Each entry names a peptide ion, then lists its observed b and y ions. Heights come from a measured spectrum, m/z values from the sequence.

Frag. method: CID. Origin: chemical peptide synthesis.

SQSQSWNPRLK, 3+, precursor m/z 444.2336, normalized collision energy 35
147.113 1 y1
216.098 10 b2
257.179 1 y4²⁺
260.197 1 y2
303.130 1 b3
314.200 1 y5²⁺
407.240 1 y6²⁺
416.298 1 y3
431.188 1 b4
450.756 1 y7²⁺
513.351 2 y4
514.785 7 y8²⁺
518.221 1 b5
536.252 1 b9²⁺
558.301 100 y9²⁺
592.794 1 b10²⁺
622.331 1 y10²⁺
627.394 1 y5
704.300 1 b6
813.473 1 y6
818.343 1 b7
900.505 1 y7

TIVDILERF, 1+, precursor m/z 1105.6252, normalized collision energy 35
322.187 5 y2
429.234 5 b4
451.230 2 y3
542.318 8 b5
564.314 5 y4
655.403 4 b6
677.398 100 y5
784.445 1 b7
792.425 7 y6
891.493 2 y7
940.546 44 b8
1004.578 1 y8

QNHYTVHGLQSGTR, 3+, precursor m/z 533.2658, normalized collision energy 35
175.119 4 y1
243.109 4 b2
272.119 1 b4²⁺
274.643 2 y5²⁺
276.167 1 y2
322.643 2 b5²⁺
331.185 1 y6²⁺
333.188 9 y3
359.696 5 y7²⁺
372.177 1 b6²⁺
380.168 2 b3
420.220 25 y4
428.225 53 y8²⁺
440.707 11 b7²⁺
469.217 8 b8²⁺
477.759 11 y9²⁺
543.231 1 b4
548.279 51 y5
589.789 6 b10²⁺
609.815 59 y11²⁺
633.305 3 b11²⁺
644.279 1 b5
661.363 23 y6
678.344 75 y12²⁺
712.339 4 b13²⁺
718.384 100 y7
735.366 12 y13²⁺
743.347 6 b6
855.443 5 y8
880.406 2 b7
937.427 1 b8
954.512 1 y9
1055.559 1 y10

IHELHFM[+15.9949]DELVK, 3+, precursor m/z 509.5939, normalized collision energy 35
147.113 2 y1
244.658 1 y4²⁺
246.181 3 y2
247.142 1 b4²⁺
251.150 31 b2
302.171 5 y5²⁺
315.672 8 b5²⁺
359.265 4 y3
375.689 4 y6²⁺
380.193 15 b3
389.206 3 b6²⁺
449.223 26 y7²⁺
462.723 3 b7²⁺
488.308 100 y4
493.277 2 b4
517.752 12 y8²⁺
520.237 7 b8²⁺
574.294 14 y9²⁺
584.758 22 b9²⁺
603.335 7 y5
630.336 40 b5
638.816 96 y10²⁺
641.300 38 b10²⁺
690.834 15 b11²⁺
707.345 55 y11²⁺
750.370 7 y6
777.404 1 b6
897.439 8 y7
924.440 1 b7
1034.498 1 y8
1039.467 1 b8
1147.582 1 y9
1168.509 1 b9
1276.624 1 y10
1281.593 1 b10

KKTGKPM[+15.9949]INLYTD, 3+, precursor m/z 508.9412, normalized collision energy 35
235.092 21 y2
257.197 1 b2
272.184 1 b5²⁺
358.245 1 b3
394.228 1 b7²⁺
398.156 2 y3
415.266 1 b4
450.770 1 b8²⁺
507.792 1 b9²⁺
543.361 1 b5
555.779 1 y9²⁺
564.334 11 b10²⁺
584.289 1 y10²⁺
625.283 1 y5
634.813 1 y11²⁺
640.414 11 b6
645.866 85 b11²⁺
696.389 100 b12²⁺
698.861 1 y12²⁺
738.367 1 y6
787.449 1 b7
885.402 1 y7
900.534 1 b8
982.455 1 y8
1127.661 1 b10

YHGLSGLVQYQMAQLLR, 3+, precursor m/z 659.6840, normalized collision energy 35
201.147 1 y3²⁺
265.176 1 y4²⁺
279.637 1 b5²⁺
288.203 35 y2
300.695 2 y5²⁺
301.130 4 b2
308.148 1 b6²⁺
358.151 2 b3
364.690 2 b7²⁺
366.215 7 y6²⁺
401.287 42 y3
414.224 14 b8²⁺
430.245 7 y7²⁺
471.235 4 b4
478.253 33 b9²⁺
511.776 27 y8²⁺
529.346 54 y4
558.267 7 b5
559.785 60 b10²⁺
575.805 38 y9²⁺
600.383 100 y5
615.289 14 b6
623.814 55 b11²⁺
625.340 27 y10²⁺
681.882 2 y11²⁺
689.335 68 b12²⁺
724.853 43 b13²⁺
728.373 35 b7
731.423 89 y6
788.882 61 b14²⁺
827.441 39 b8
845.424 94 b15²⁺
859.482 56 y7
907.491 3 y16²⁺
955.500 41 b9
1022.545 37 y8
1118.563 9 b10
1150.604 10 y9
1246.621 4 b11
1249.672 1 y10
1362.756 1 y11